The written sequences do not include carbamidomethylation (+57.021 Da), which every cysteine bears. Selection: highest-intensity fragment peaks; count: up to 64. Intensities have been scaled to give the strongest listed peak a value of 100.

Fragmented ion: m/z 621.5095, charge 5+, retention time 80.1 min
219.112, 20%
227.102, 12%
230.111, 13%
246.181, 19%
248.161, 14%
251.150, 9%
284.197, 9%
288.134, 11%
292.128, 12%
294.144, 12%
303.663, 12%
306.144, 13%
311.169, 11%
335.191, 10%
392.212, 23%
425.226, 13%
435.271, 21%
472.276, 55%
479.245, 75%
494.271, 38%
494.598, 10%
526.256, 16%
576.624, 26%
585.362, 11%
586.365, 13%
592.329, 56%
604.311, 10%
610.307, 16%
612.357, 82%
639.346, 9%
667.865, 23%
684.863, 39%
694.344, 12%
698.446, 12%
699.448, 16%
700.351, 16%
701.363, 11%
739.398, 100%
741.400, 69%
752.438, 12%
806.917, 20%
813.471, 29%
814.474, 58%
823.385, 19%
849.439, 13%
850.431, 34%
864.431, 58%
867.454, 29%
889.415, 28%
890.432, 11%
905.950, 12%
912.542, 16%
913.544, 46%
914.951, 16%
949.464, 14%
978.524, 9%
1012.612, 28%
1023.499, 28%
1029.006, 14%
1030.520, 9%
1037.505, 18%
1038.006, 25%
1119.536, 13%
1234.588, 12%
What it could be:
  KDIHPEYRPVVFMDTSTGYQFLSGSTK, 0.99
Molecular formula: C140H211N35O43S
Calculated monoisotopic mass: 3102.5121 Da
Error: -0.3 ppm
Bond coverage: 14 of 26
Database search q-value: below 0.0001
Protein: Large ribosomal subunit protein bL31B (rpmE2, Q8DTN5)
Species: Streptococcus mutans
What each peak is:
248.161 y2
335.191 y3
392.212 y4
479.245 y5
592.329 y6
739.398 y7
867.454 y8
1030.520 y9
494.271 b4
667.865 b11^2
741.400 b12^2
494.598 b12^3
806.917 b13^2
864.431 b14^2
576.624 b14^3
914.951 b15^2
610.307 b15^3
1037.505 b18^2
849.439 y8-H2O
850.431 y8-NH3
425.226 y8-H2O^2
227.102 b2-NH3
905.950 b15-H2O^2
949.464 b16-H2O^2
251.150 int IH
292.128 int YQ
1038.006 b18^2 isotope
Probably co-isolated: QTVVDLLPEVK, charge 2, m/z 620.86; its peaks: b2 230.111, y2 246.181, y4 472.276, y5 585.362, y6 698.446, y7 813.471, y8 912.542

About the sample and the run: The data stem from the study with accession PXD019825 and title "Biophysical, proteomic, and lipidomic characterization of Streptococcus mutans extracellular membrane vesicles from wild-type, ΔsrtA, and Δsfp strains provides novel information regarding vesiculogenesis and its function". The sample was prepared from Streptococcus mutans serotype C. The sample: material: cytoplasmic membrane; medium: Terleckyj defined medium; genotype: wild type. Cleaved with trypsin. Instrument = Q Exactive HF.